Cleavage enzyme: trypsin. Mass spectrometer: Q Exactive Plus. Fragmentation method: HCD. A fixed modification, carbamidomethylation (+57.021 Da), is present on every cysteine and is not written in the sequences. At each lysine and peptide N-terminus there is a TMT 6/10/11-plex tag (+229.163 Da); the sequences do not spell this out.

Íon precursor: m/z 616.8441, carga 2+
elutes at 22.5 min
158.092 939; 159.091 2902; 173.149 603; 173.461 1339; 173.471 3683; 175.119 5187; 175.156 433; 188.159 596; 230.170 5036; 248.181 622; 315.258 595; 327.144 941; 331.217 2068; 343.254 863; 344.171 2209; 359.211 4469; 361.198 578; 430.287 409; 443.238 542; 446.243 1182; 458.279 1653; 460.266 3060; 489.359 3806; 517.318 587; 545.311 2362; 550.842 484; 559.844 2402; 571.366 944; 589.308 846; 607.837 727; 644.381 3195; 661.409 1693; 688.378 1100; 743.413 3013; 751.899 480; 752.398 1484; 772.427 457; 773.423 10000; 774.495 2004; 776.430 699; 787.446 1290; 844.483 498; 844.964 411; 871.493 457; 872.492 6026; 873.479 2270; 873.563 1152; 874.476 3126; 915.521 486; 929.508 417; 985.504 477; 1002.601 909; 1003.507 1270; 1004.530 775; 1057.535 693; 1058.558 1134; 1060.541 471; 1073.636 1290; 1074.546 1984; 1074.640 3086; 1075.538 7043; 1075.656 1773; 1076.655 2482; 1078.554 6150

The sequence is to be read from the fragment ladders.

Converting the precursor at m/z 616.8441 (2+) to neutral mass gives 1231.674 Da.

Start at 19.018 (water plus a proton) and follow the y series from the C-terminus:
y1 175.119: +156.101 = R
y2 361.198: +186.079 = W
y3 460.266: +99.068 = V
y4 589.308: +129.042 = E
y5 688.378: +99.070 = V
y6 787.446: +99.068 = V
y7 874.476: +87.030 = S
Difference between MH+ and the last y ion: 358.20 = E with the terminal +229.16

In the b series, reading runs from the N-terminus and begins at a proton (1.007):
b1 359.211: +358.204 = E with the terminal +229.16
b2 446.243: +87.032 = S
b3 545.311: +99.068 = V
b4 644.381: +99.070 = V
b5 773.423: +129.042 = E
b6 872.492: +99.069 = V
Interval from the last b ion to the full peptide (MH+ less H2O): 342.18 = a gap, perhaps R + W

The spectrum matches ESVVEVWR, whose calculated mass is 1231.676 Da.

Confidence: very strong, 99%
Matched peaks: 773.42 b5, 872.49 b6, 175.12 y1, 230.17 tag ion, 359.21 b1, 644.38 b4, 874.48 y7, 460.27 y3, 159.09 imm W, 545.31 b3, 344.17 y2-17, 331.22 a1, 787.45 y6, 446.24 b2, 688.38 y5, 158.09 y1-17, 589.31 y4, 607.84 prec-18^2, 517.32 a3, 361.20 y2, 443.24 y3-17